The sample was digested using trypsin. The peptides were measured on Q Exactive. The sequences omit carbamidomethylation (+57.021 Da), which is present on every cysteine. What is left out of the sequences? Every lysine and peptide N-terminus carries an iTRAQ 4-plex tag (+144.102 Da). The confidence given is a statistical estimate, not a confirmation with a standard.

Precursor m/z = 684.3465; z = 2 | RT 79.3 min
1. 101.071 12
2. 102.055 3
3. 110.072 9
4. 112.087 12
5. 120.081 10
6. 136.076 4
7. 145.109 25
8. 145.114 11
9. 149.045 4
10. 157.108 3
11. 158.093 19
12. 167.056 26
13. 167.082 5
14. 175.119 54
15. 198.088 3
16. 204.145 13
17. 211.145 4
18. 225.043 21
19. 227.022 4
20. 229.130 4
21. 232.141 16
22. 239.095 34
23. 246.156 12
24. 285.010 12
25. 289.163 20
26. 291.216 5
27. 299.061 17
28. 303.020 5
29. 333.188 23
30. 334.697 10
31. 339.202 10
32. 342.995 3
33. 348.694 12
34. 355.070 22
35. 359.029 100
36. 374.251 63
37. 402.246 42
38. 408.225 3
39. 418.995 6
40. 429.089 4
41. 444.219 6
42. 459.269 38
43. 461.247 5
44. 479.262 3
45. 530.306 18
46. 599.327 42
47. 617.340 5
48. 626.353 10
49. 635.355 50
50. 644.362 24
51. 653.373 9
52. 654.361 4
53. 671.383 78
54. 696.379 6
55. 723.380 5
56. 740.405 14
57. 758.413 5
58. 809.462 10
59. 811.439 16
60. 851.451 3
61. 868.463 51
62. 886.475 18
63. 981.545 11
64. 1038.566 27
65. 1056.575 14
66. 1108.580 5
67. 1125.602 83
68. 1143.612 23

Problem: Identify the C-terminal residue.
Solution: Arginine, written R.

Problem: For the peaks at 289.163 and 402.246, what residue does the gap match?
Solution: The gap comes to 113.083. The residue that fits is leucine or isoleucine (L/I), residue mass 113.084.

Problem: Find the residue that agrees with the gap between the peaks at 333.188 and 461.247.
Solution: Peak-to-peak difference 128.059; matches glutamine (Q), residue mass 128.059.

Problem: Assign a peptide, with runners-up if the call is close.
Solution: SGLGAS(+79.97)PLQSAR
Reliability: 0.99

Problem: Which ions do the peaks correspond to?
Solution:
| m/z | ion |
|---|---|
| 175.119 | y_1 |
| 246.156 | y_2 |
| 333.188 | y_3 |
| 461.247 | y_4 |
| 671.383 | y_6 |
| 232.141 | b_1 |
| 289.163 | b_2 |
| 402.246 | b_3 |
| 459.269 | b_4 |
| 530.306 | b_5 |
| 157.108 | y_1-H2O |
| 158.093 | y_1-NH3 |
| 229.130 | y_2-NH3 |
| 444.219 | y_4-NH3 |
| 653.373 | y_6-H2O |
| 654.361 | y_6-NH3 |
| 740.405 | y_7-H3PO4 |
| 811.439 | y_8-H3PO4 |
| 868.463 | y_9-H3PO4 |
| 981.545 | y_10-H3PO4 |
| 1038.566 | y_11-H3PO4 |
| 599.327 | b_6-H3PO4 |
| 696.379 | b_7-H3PO4 |
| 809.462 | b_8-H3PO4 |
| 204.145 | a_1 |
| 374.251 | a_3 |
| 635.355 | precursor-H3PO4 2+ |
| 211.145 | internal PL |
| 339.202 | internal PLQ |
| 101.071 | Imm-Q |
| 112.087 | Imm-R-NH3 |
| 145.109 | tag ion |

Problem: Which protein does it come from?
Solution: AMP deaminase 2 (Ampd2, Q9DBT5), residues 33 to 44.

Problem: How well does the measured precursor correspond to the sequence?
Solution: The calculated m/z comes out at 684.3437, for an error of +4.1 ppm.